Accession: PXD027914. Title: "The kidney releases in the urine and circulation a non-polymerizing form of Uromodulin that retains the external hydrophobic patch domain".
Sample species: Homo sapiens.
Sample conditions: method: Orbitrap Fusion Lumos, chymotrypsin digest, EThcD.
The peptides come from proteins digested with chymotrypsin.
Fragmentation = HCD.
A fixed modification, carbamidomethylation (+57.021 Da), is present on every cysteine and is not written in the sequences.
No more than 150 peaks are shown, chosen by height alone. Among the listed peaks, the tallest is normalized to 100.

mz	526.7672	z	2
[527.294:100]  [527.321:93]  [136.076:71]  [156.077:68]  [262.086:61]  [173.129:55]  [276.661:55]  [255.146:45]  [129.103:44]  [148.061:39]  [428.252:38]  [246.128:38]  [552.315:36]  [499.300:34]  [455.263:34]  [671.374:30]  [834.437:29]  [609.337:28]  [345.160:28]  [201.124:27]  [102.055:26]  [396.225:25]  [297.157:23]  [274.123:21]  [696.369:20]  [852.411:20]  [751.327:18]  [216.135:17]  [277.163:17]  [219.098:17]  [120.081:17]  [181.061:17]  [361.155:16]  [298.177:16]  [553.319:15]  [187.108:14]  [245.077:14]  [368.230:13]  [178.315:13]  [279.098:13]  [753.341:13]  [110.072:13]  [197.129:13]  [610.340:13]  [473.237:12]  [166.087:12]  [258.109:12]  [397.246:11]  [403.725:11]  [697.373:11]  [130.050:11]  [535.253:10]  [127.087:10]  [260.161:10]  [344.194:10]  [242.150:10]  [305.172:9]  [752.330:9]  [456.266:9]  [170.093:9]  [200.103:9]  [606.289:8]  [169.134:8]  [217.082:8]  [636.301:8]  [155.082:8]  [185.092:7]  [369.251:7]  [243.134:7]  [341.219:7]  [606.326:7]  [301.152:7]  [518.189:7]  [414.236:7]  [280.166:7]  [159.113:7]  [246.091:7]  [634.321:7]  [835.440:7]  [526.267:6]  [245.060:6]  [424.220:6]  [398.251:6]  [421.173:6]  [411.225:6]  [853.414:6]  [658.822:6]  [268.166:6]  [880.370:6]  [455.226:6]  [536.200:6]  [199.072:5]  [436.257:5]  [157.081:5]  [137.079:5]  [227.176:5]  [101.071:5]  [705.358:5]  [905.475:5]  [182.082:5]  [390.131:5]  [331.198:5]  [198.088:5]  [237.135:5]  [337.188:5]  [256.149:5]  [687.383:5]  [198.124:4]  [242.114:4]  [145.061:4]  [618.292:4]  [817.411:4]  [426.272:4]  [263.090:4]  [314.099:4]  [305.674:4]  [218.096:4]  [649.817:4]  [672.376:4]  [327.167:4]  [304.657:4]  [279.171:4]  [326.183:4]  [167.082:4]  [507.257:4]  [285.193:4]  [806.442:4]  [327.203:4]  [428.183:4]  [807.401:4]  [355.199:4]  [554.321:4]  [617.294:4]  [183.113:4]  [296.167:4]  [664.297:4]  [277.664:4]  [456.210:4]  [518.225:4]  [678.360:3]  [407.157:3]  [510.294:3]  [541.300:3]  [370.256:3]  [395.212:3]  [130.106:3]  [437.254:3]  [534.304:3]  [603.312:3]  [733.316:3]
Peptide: SLVKENYAE (secure, 99%)
Modified residues: none
Theoretical neutral mass: 1051.5186 Da
Neutral mass: 1051.520 Da
Residues the ladder does not order: S1-L2, K4-E5
Explained peaks: 102.055 [Imm-E] | 130.050 [y1-H2O] | 136.076 [Imm-Y] | 137.079 [Imm-Y iso1] | 148.061 [y1] | 173.129 [a2] | 183.113 [b2-H2O] | 201.124 [b2] | 219.098 [y2] | 279.171 [b5++] | 407.157 [int(ENY)] | 535.253 [int(KENY)] | 671.374 [b6] | 672.376 [b6 iso1] | 753.341 [y6] | 806.442 [a7] | 817.411 [b7-NH3] | 834.437 [b7] | 835.440 [b7 iso1] | 852.411 [y7] | 853.414 [y7 iso1] | 905.475 [b8]